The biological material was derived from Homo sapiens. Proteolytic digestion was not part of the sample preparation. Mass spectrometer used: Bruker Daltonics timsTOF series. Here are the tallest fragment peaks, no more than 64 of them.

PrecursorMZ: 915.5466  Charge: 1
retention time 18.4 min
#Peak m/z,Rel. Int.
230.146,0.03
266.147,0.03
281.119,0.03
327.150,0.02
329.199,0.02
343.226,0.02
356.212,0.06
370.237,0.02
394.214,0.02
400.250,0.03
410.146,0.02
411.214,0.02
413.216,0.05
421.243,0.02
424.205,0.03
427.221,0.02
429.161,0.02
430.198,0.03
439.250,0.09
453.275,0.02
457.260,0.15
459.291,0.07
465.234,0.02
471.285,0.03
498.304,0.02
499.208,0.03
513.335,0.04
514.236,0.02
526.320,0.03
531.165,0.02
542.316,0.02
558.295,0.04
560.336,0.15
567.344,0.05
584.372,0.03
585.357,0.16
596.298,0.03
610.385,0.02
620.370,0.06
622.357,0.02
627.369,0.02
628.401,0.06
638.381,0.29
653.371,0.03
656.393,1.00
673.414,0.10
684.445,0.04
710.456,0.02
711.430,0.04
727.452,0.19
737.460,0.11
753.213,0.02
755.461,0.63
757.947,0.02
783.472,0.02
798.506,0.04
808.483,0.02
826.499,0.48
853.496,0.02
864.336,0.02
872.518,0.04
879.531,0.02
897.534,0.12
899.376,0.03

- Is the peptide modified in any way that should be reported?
  No, there is none to report.

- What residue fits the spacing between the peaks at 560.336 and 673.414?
  Taking the difference yields 113.078, in agreement with leucine or isoleucine (L/I), residue mass 113.084.

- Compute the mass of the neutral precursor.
  914.539 Da [(m/z − 1.00728) × 1].

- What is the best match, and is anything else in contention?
  ELITKAVAA
How sure: very high, 99%

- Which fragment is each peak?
  230.146: int. TK
343.226: int. ITK
356.212: b3
370.237: int. KAVA
400.250: int. TKAV
439.250: b4-H2O
457.260: b4
459.291: y5
560.336: y6
567.344: b5-H2O
585.357: b5
628.401: a6
638.381: b6-H2O
656.393: b6
673.414: y7
737.460: b7-H2O
755.461: b7
798.506: a8
808.483: b8-H2O
826.499: b8
897.534: prec-H2O

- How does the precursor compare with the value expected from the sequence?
  Error in ppm: -4.8 (calculated m/z 915.5510).

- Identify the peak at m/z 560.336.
  The signal at m/z 560.336 corresponds to y6, namely the last 6 residues (TKAVAA), charge 1+.

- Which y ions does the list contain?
  y5, y6 and y7.

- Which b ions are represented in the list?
  b3, b4, b5, b6, b7 and b8.